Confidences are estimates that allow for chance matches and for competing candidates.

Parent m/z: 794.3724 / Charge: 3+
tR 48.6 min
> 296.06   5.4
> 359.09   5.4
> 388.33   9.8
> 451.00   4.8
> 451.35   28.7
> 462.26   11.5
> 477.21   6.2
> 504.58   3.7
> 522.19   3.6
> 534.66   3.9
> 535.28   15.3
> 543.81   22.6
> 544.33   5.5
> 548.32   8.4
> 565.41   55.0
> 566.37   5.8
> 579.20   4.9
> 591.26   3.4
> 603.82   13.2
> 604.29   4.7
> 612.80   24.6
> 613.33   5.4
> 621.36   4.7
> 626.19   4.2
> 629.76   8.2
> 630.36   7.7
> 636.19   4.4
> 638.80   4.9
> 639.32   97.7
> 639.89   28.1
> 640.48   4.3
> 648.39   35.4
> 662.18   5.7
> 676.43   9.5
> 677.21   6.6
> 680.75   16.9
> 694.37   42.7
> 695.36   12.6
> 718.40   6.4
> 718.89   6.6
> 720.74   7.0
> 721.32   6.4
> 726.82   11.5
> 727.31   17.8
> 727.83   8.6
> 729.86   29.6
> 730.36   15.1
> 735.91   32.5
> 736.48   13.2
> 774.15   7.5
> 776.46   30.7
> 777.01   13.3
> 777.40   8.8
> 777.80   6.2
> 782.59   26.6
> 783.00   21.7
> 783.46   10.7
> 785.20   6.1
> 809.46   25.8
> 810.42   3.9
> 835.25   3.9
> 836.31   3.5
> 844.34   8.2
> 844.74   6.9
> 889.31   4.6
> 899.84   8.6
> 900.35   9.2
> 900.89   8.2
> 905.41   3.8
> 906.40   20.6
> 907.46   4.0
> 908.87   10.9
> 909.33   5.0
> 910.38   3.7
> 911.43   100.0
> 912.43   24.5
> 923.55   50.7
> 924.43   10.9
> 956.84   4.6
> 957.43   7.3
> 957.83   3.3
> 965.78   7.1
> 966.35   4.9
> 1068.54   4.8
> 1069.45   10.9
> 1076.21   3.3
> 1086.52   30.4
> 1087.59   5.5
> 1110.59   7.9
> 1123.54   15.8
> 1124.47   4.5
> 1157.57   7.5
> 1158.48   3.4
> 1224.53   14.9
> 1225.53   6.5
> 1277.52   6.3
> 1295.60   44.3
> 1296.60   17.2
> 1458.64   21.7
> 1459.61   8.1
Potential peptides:
1) (+304.21)-TEC(+57.02)TDPDTAYNDENK(+304.21)	firm, 99%
Elemental formula: C86[13C]14H155N21[15N]4O39S
Mass error: -1.3 ppm
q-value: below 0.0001
From protein: non-specific serine/threonine protein kinase (KY5_4129c, A0A291QCC8)
Protein positions: 468-482
Taxon: Streptomyces formicae
Measured neutral mass: 2380.095 Da
Order not fixed by the main ion series: T1-E2, C3-D5, P6-D7
Annotation: y1 at 451.35; y5++ at 462.26; b2 at 535.28; y6++ at 543.81; y2-NH3 at 548.32; y2 at 565.41; y2 isotope at 566.37; b8-H2O++ at 603.82; b8++ at 612.80; y8++ at 629.76; b9-H2O++ at 639.32; b9++ at 648.39; y3-H2O at 676.43; y3 at 694.37; b10++ at 729.86; y10++ at 735.91; y4 at 809.46; y4 isotope at 810.42; b12++ or y12++ at 844.34; y5-NH3 at 906.40; y5-NH3 isotope at 907.46; b13++ at 908.87; b5 at 911.43; b5 isotope at 912.43; y5 at 923.55; y5 isotope at 924.43; y6-H2O at 1068.54; y6-NH3 at 1069.45; y6 at 1086.52; y6 isotope at 1087.59; b7 at 1123.54; b7 isotope at 1124.47; y7 at 1157.57; y7 isotope at 1158.48; b8 at 1224.53; b8 isotope at 1225.53; b9 at 1295.60; b9 isotope at 1296.60; b10 at 1458.64; b10 isotope at 1459.61

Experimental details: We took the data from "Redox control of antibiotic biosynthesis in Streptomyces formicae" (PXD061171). The sample is from Streptomyces formicae. Sample conditions: material: whole-cell biomass; medium: SFM agar; time: 5 days growth. enzyme=trypsin. Instrument: Orbitrap Eclipse; fragmentation: CID. Expect fragment mass errors of up to 0.5 m/z.